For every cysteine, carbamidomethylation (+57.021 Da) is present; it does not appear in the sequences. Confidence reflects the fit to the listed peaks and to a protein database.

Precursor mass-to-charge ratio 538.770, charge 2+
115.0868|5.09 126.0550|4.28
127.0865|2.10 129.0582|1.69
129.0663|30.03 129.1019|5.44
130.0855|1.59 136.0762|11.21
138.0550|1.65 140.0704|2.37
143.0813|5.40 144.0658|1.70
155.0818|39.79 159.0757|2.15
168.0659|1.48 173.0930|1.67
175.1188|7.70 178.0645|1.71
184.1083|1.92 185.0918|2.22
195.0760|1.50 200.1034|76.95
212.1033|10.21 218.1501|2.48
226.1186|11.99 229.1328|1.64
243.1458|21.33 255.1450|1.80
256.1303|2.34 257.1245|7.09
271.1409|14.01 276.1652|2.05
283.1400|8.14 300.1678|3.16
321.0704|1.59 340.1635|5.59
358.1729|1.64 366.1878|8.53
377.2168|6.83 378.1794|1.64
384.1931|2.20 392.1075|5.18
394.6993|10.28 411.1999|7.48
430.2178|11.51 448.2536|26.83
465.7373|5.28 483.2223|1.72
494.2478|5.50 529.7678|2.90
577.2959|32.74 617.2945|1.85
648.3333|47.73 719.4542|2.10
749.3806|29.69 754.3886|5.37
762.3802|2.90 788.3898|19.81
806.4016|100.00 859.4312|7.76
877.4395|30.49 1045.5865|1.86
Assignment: AGAAGTAEATTR (almost certain)
Formula: C42H73N15O18
Calculated monoisotopic mass: 1075.5258 Da
Matched intensity: 83%
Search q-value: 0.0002
Protein match: Basal cell adhesion molecule (BCAM, A0A8C0RAP6)
Position in protein: 129-140
Neutral mass: 1075.525 Da
Order not shown by the fragments: A1-G2
Labelled peaks:
- 115.0868: internal AA-CO
- 129.0663: b2
- 143.0813: internal AA
- 155.0818: internal TA-H2O
- 159.0757: internal GT
- 173.0930: internal TA
- 175.1188: y1
- 200.1034: b3
- 243.1458: a4
- 257.1245: internal GAAG
- 271.1409: b4
- 276.1652: y2
- 366.1878: y7-H2O^2+
- 377.2168: y3
- 394.6993: y8-H2O^2+
- 411.1999: b6-H2O
- 430.2178: y9-H2O^2+
- 448.2536: y4
- 465.7373: y10-H2O^2+
- 494.2478: y11-H2O^2+
- 529.7678: precursor-H2O^2+
- 577.2959: y5
- 648.3333: y6
- 749.3806: y7
- 788.3898: y8-H2O
- 806.4016: y8
- 859.4312: y9-H2O
- 877.4395: y9

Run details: Taxonomy: Canis lupus familiaris. Experimental condition: strain: MDCK; material: small extracellular vesicles (100,000 g pellet) from conditioned medium; medium: culture medium without fetal bovine serum. Digestion protease: trypsin. Mass spectrometer: Q Exactive.